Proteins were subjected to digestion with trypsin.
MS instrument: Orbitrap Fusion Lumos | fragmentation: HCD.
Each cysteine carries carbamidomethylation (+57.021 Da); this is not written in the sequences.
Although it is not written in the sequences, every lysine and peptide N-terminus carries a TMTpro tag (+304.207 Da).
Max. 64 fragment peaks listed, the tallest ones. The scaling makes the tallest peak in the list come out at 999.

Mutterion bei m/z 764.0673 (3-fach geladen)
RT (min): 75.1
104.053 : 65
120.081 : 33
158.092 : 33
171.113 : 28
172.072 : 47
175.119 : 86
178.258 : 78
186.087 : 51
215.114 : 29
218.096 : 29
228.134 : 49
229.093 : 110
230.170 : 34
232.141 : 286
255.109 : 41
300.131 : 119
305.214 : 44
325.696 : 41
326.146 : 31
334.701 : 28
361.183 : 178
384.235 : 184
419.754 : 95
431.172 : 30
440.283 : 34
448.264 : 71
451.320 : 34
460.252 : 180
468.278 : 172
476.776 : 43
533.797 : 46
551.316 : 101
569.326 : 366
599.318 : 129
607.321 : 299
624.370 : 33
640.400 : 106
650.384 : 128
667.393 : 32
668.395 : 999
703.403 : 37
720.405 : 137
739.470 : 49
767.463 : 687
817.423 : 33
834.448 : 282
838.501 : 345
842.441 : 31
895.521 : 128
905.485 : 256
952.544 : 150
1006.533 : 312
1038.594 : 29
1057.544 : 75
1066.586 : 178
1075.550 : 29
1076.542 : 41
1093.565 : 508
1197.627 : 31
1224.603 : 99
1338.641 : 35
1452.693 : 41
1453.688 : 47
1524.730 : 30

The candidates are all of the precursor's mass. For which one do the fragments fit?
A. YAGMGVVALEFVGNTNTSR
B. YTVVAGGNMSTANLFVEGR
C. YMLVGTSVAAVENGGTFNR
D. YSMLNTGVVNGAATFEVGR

B

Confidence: 0.99
Ion assignments: [(175.119, "y1"), (232.141, "y2"), (361.183, "y3"), (460.252, "y4"), (607.321, "y5"), (720.405, "y6"), (834.448, "y7"), (905.485, "y8"), (1006.533, "y9"), (1093.565, "y10"), (1224.603, "y11"), (1338.641, "y12"), (1452.693, "y14"), (468.278, "b1"), (569.326, "b2"), (668.395, "b3"), (767.463, "b4"), (838.501, "b5"), (895.521, "b6"), (952.544, "b7"), (1066.586, "b8"), (1197.627, "b9"), (158.092, "y1-NH3"), (215.114, "y2-NH3"), (817.423, "y7-NH3"), (1075.550, "y10-H2O"), (1076.542, "y10-NH3"), (551.316, "b2-H2O"), (650.384, "b3-H2O"), (440.283, "a1"), (640.400, "a3"), (739.470, "a4"), (1038.594, "a8"), (171.113, "internal-VA"), (172.072, "internal-GN"), (186.087, "internal-AN"), (228.134, "internal-NL"), (229.093, "internal-GGN"), (300.131, "internal-AGGN"), (104.053, "immonium M"), (120.081, "immonium F"), (305.214, "intact tag"), (1453.688, "y14 13C")]